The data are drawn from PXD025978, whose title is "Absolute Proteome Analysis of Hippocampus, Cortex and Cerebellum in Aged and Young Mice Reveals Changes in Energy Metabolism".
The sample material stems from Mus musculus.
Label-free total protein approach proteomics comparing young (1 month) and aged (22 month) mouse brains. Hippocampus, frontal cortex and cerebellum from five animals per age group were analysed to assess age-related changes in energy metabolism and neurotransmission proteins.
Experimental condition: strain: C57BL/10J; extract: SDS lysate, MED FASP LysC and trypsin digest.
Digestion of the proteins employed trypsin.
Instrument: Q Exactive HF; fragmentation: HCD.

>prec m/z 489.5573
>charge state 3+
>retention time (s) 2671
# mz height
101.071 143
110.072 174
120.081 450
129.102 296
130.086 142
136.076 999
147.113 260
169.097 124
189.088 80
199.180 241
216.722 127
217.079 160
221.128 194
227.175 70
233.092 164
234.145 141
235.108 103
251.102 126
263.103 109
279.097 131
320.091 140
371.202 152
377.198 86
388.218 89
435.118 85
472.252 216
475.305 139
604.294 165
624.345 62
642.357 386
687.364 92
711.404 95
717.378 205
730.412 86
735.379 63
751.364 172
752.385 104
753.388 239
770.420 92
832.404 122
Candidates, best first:
* YN(deam)TDCVQGLTHSK, probability 0.98
Modified residues: deamidation on N2 | Formula: C61H95N17O23S | Monoisotopic mass: 1465.6507 Da | Precursor error: -0.5 ppm | Intensity explained: 55% | Bond coverage: 7 of 12 | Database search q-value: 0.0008 | Protein: Sodium/potassium-transporting ATPase subunit alpha-3 (Atp1a3, Q6PIC6) | Location: 45-57 | Neutral mass: 1465.650 Da | Stretches of unproven order: Y1-N2, T3-V6, G8-L9
Ion assignments:
y1 147.113
y2 234.145
y3 371.202
y4 472.252
y6 642.357
y7 770.420
b2 279.097
y1-H2O 129.102
y1-NH3 130.086
y6-H2O 624.345
y7-NH3 753.388
y7-NH3^2+ 377.198
a2 251.102
int(TDC) 320.091
int(N(deam)TDC) 435.118
immonium Q 101.071
immonium H 110.072
immonium Y 136.076